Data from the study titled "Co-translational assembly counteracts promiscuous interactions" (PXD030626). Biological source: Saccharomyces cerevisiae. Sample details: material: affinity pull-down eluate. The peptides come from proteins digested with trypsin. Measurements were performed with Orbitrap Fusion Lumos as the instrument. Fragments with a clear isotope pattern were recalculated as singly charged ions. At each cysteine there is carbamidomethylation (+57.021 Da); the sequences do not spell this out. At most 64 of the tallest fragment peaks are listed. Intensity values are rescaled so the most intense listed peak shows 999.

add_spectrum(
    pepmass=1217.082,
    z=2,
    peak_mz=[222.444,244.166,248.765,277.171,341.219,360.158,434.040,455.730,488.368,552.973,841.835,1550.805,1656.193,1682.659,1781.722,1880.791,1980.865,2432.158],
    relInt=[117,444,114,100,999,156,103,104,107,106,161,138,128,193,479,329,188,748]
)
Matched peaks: 341.219: y3+ | 1781.722: b16+ | 244.166: y2+ | 1880.791: b17+ | 1682.659: b15+ | 360.158: internal-PFD
Rank 1: S(ph)NPFDLLGNDVEDADVVVLPPK
ID confidence: 30%
Other contenders: another sequence or form 70%